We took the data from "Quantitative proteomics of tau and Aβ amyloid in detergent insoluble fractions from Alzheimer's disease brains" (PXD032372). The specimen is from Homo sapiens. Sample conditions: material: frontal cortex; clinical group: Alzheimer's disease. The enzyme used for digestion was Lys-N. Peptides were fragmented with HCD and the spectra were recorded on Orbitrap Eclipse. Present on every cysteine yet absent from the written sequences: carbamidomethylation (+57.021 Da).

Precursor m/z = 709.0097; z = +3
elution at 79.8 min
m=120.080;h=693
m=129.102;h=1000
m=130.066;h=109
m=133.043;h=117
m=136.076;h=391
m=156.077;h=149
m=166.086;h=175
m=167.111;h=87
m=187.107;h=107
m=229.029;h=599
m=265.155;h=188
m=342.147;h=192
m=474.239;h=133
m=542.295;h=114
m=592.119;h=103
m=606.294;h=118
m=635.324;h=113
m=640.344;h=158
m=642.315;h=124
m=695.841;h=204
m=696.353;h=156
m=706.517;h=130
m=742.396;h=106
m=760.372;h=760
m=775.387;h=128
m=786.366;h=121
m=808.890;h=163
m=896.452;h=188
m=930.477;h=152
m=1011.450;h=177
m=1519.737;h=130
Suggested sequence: KEKFEGVELNTDEPPM(ox)VF
Confidence in the match: very likely, 90%
Modified residues: oxidation on M16; Molecular formula: C95H145N21O32S; Theoretical neutral mass: 2124.0085 Da; Precursor mass error: -0.6 ppm; Intensity explained: 42%; From protein: Ubiquitin carboxyl-terminal hydrolase 14 (USP14, P54578); Protein positions: 12-29; Species: Homo sapiens; Neutral mass: 2124.007 Da; Order not fixed by the main ion series: K1-E8, L9-D12, P15-M16
Identified fragments: 120.080 = imm. F, 166.086 = y(1), 265.155 = y(2), 342.147 = internal PPM(ox), 474.239 = b(8)(2+), 542.295 = y(5)-CH4SO, 606.294 = y(5), 695.841 = b(12)(2+), 760.372 = b(13)(2+), 786.366 = y(7)-CH4SO, 808.890 = b(14)(2+), 1519.737 = b(13)